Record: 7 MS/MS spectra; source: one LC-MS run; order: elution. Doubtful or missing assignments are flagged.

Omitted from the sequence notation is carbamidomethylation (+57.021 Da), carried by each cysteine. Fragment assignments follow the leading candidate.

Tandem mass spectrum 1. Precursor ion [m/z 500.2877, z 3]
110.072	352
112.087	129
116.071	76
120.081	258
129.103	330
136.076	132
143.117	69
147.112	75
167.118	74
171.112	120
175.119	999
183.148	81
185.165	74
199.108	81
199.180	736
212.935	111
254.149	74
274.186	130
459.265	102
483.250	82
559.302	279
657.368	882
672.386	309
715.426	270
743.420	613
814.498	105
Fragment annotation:
- y1, 175.119
- y4, 459.265
- y6, 657.368
- b5, 559.302
- b6, 672.386
- b7, 743.420
- a7, 715.426
- internal GL-CO, 143.117
- internal GL, 171.112
- internal PT, 199.108
- imm. R-NH3, 112.087
Assignment: RIMTGLAVPTNIGR 0.90

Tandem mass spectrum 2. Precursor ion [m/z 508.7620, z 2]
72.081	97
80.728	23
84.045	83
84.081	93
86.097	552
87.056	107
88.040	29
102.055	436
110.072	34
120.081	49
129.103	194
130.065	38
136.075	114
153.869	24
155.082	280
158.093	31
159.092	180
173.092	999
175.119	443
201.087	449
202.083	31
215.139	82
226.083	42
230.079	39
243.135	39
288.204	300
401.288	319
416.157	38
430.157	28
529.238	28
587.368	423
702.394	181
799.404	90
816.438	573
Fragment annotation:
- y1, 175.119
- y2, 288.204
- y3, 401.288
- y4, 587.368
- y5, 702.394
- y6, 816.438
- b2, 201.087
- b4, 430.157
- y1-NH3, 158.093
- y6-NH3, 799.404
- a2, 173.092
- internal ND-CO, 202.083
- internal ND, 230.079
- internal NDW, 416.157
- internal NDWL, 529.238
- imm. E-H2O, 84.045
- imm. L/I, 86.097
- imm. N, 87.056
- imm. D, 88.040
- imm. E, 102.055
- imm. W, 159.092
Assignment: AENDWLLR 0.99

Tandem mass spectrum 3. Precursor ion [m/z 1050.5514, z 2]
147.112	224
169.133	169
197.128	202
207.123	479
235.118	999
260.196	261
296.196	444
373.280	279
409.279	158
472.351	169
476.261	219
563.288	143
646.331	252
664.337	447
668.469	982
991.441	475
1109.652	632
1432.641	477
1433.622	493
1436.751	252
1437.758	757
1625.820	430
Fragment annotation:
- y1, 147.112
- y2, 260.196
- y3, 373.280
- y4, 472.351
- y6, 668.469
- y11, 1109.652
- y14, 1436.751
- b5, 476.261
- b6, 563.288
- b7, 664.337
- b10, 991.441
- b15, 1432.641
- b7-H2O, 646.331
- internal PV-CO, 169.133
- internal PV, 197.128
- internal PH-CO, 207.123
- internal PH, 235.118
- internal PVV, 296.196
- internal PVVL, 409.279
Assignment: GLAPHSTPDDPTAGDPVVLLK 0.90

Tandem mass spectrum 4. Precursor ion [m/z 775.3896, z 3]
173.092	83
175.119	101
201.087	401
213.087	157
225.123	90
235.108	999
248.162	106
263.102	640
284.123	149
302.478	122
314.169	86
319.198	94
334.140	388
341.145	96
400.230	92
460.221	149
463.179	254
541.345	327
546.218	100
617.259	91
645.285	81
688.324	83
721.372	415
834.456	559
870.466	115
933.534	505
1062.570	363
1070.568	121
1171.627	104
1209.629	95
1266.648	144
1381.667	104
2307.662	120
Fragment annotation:
- y1, 175.119
- y5, 541.345
- y8, 870.466
- y10, 1070.568
- y11, 1171.627
- b2, 263.102
- b3, 334.140
- b4, 463.179
- a2, 235.108
- internal AE-CO, 173.092
- internal AE, 201.087
- internal AEL, 314.169
Assignment: DFAELQPGTGHTTVVDDVAPVR 0.90
Likely co-fragmented peptide: APDGFEVLATTEATK, charge 2, m/z 775.39; its peaks: y2 248.162, b3 284.123, y3 319.198, b4 341.145, b6 617.259, y7 721.372, y8 834.456, y10 1062.570, y11 1209.629, y12 1266.648

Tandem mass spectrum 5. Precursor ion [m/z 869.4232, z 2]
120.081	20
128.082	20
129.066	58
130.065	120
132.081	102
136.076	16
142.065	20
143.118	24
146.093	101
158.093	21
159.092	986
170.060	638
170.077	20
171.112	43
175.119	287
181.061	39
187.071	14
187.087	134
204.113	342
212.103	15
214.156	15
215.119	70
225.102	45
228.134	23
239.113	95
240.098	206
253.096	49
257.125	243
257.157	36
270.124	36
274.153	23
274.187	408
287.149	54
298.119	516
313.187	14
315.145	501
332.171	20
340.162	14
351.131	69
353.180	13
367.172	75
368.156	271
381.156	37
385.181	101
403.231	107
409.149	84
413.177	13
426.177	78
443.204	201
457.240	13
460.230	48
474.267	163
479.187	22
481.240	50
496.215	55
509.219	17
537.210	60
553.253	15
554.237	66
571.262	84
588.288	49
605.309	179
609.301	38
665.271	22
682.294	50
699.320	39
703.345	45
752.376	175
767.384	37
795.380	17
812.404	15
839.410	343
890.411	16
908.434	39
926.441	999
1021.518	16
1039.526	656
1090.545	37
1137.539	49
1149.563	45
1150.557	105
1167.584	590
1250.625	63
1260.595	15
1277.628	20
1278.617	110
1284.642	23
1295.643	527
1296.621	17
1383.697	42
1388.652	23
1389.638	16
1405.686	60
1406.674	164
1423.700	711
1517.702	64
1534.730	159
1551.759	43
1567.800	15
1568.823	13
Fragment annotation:
- y1, 175.119
- y2, 274.187
- y3, 403.231
- y4, 474.267
- y5, 605.309
- y6, 752.376
- y7, 839.410
- y8, 926.441
- y9, 1039.526
- y10, 1167.584
- y11, 1295.643
- y12, 1423.700
- y13, 1551.759
- b2, 315.145
- b3, 443.204
- b4, 571.262
- b5, 699.320
- b6, 812.404
- y1-NH3, 158.093
- y4-NH3, 457.240
- y8-H2O, 908.434
- y9-H2O, 1021.518
- y10-H2O, 1149.563
- y10-NH3, 1150.557
- y11-H2O, 1277.628
- y11-NH3, 1278.617
- y12-H2O, 1405.686
- y12-NH3, 1406.674
- y12-H2O^2+, 703.345
- y13-NH3, 1534.730
- y13-H2O^2+, 767.384
- b2-NH3, 298.119
- b3-NH3, 426.177
- b4-H2O, 553.253
- b4-NH3, 554.237
- b5-NH3, 682.294
- b6-NH3, 795.380
- a2, 287.149
- internal QQ, 257.125
- internal QQQ, 385.181
- imm. F, 120.081
- imm. W, 159.092
Assignment: WQQQQLSSFMAEVR 0.99

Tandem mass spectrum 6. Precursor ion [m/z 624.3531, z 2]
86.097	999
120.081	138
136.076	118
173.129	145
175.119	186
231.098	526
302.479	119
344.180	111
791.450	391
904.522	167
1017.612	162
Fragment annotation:
- y1, 175.119
- y7, 791.450
- y8, 904.522
- y9, 1017.612
- b2, 231.098
- b3, 344.180
- imm. L/I, 86.097
- imm. F, 120.081
Assignment: TELIEALFGVR 0.90

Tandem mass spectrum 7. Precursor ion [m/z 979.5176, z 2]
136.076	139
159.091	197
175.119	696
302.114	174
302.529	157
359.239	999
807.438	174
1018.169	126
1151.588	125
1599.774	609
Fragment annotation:
- y1, 175.119
- y3, 359.239
- y7, 807.438
- b10, 1151.588
- b14, 1599.774
- imm. Y, 136.076
- imm. W, 159.091
Assignment: [Gln->pyro-Glu]-QALAWVIDRDAYVDIAR 0.60

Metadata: The sample analysed here came from Microbacterium sp. Experimental condition: strain: HG3. The enzyme used for digestion was trypsin. Source instrument: Q Exactive HF.